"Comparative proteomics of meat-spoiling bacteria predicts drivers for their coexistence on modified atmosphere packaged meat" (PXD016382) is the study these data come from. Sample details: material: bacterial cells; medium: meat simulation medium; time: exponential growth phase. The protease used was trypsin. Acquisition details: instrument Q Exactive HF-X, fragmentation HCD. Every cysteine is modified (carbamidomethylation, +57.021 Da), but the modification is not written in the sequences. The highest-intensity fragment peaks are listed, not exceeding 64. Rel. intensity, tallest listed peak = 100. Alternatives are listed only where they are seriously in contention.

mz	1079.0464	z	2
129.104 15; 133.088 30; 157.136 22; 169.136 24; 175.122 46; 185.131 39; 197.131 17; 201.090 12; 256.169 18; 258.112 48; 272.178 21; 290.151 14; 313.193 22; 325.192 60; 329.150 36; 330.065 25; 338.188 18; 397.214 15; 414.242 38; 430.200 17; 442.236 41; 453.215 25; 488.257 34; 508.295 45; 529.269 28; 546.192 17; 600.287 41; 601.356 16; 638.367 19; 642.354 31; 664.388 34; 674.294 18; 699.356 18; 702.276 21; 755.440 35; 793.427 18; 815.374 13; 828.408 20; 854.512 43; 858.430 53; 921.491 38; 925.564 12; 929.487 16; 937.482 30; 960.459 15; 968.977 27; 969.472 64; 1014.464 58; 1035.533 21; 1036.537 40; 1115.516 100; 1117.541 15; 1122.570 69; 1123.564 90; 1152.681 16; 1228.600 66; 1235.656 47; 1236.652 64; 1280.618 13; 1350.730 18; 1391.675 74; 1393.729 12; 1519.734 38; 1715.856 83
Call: ALAGEPVQYITGEEVFYDR
Conf.: very strong
Modifications: none
Chemical formula: C98H145N23O32
Intensity explained: 46%
Backbone bonds with an ion: 15 of 18
From protein: Release factor glutamine methyltransferase (prmC, A0A1D2LSR5)
Measured neutral mass: 2156.078 Da
Stretches of unproven order: A1-L2, P6-V7, G12-E13
Matched peaks: 175.122 is y1+ | 290.151 is y2+ | 453.215 is y3+ | 600.287 is y4+ | 699.356 is y5+ | 828.408 is y6+ | 1014.464 is y8+ | 1115.516 is y9+ | 1228.600 is y10+ | 1391.675 is y11+ | 1519.734 is y12+ | 1715.856 is y14+ | 858.430 is y14++ | 185.131 is b2+ | 256.169 is b3+ | 313.193 is b4+ | 442.236 is b5+ | 929.487 is b9+ | 157.136 is a2+ | 414.242 is a5+ | 258.112 is AGE internal | 325.192 is PVQ internal | 488.257 is PVQY internal